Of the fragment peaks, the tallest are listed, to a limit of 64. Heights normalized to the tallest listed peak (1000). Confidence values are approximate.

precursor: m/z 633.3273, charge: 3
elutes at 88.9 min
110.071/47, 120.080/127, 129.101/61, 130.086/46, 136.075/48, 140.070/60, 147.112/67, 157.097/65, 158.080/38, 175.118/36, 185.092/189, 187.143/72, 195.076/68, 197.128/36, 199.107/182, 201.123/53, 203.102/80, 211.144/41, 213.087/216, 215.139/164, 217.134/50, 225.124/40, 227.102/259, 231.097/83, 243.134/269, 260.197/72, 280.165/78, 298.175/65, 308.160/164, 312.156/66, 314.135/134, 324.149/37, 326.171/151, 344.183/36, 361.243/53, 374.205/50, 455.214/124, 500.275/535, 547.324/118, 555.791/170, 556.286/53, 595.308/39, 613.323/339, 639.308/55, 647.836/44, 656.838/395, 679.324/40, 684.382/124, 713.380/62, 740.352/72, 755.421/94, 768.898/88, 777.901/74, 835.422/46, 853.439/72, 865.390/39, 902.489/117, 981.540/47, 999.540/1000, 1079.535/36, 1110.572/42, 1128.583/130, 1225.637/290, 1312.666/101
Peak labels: 110.071 imm(H) | 120.080 imm(F) | 129.101 y1-H2O | 130.086 y1-NH3 | 147.112 y1 | 157.097 internal SP-CO | 185.092 internal SP | 187.143 internal TI-CO | 197.128 internal TI-H2O | 199.107 internal PE-CO | 201.123 internal LS | 203.102 a2 | 213.087 b2-H2O | 215.139 internal TI | 225.124 internal IE-H2O | 227.102 internal PE | 231.097 b2 | 243.134 internal IE | 260.197 y2 | 280.165 internal LSP-H2O | 298.175 internal LSP | 314.135 internal SPE | 326.171 b3-H2O | 344.183 b3 | 361.243 y3 | 455.214 b4-H2O | 500.275 y8^2+ | 547.324 y4 | 555.791 y9-H2O^2+ | 556.286 y9-NH3^2+ | 613.323 y10^2+ | 639.308 internal PFAHW | 647.836 y11-H2O^2+ | 656.838 y11^2+ | 679.324 internal PEPFAH | 684.382 y5 | 713.380 y12^2+ | 740.352 internal PFAHWT | 755.421 y6 | 768.898 y13-H2O^2+ | 777.901 y13^2+ | 902.489 y7 | 999.540 y8 | 1110.572 y9-H2O | 1128.583 y9 | 1225.637 y10 | 1312.666 y11
What it could be:
1. ETIELSPEPFAHWTLK	0.99
Modified residues: none
Mass error: -1.1 ppm
Intensity explained: 88%
Cleavages seen: 14 of 15
Source protein: glutamine--fructose-6-phosphate transaminase (isomerizing) (TGME49_231350, S8F2U3)
Position in protein: 525-540
Observed mass: 1896.960 Da

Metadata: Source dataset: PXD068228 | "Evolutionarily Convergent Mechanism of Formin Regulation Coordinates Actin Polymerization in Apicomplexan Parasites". Sample origin: Toxoplasma gondii ME49. Experimental condition: strain: ME49; extract: in-gel tryptic digest. Peptides were produced with trypsin as the protease. For these measurements the instrument was Orbitrap Eclipse.